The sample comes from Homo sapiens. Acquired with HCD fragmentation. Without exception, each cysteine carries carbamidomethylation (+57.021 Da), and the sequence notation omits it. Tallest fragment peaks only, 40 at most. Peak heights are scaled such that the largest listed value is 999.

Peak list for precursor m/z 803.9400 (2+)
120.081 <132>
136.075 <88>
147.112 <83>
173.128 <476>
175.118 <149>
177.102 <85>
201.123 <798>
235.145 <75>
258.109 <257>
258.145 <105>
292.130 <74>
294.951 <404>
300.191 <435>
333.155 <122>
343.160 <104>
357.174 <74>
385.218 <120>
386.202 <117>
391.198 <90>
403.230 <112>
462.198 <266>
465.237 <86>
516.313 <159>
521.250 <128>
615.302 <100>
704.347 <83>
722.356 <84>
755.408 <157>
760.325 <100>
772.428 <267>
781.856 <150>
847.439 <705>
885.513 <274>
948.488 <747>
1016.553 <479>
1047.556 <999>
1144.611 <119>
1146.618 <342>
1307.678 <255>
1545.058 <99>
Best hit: TVVYQMIQQIQQK [good, 90%]
Formula: C71H119N19O21S | Protein: Protein AF-17 (MLLT6, P55198) | Position in protein: 965-977 | Organism: Homo sapiens
Ion assignments:
120.081 <132> n/a
136.075 <88> immonium Y
147.112 <83> y(1)
173.128 <476> a(2)
175.118 <149> n/a
177.102 <85> n/a
201.123 <798> b(2)
235.145 <75> n/a
258.109 <257> n/a
258.145 <105> y(2)-NH3
292.130 <74> YQ internal
294.951 <404> n/a
300.191 <435> b(3)
333.155 <122> n/a
343.160 <104> n/a
357.174 <74> n/a
385.218 <120> y(3)-H2O
386.202 <117> y(3)-NH3
391.198 <90> VYQ internal
403.230 <112> y(3)
462.198 <266> n/a
465.237 <86> n/a
516.313 <159> y(4)
521.250 <128> n/a
615.302 <100> n/a
704.347 <83> b(6)-H2O
722.356 <84> b(6)
755.408 <157> y(6)-NH3
760.325 <100> n/a
772.428 <267> y(6)
781.856 <150> n/a
847.439 <705> n/a
885.513 <274> y(7)
948.488 <747> n/a
1016.553 <479> y(8)
1047.556 <999> n/a
1144.611 <119> y(9)
1146.618 <342> n/a
1307.678 <255> y(10)
1545.058 <99> n/a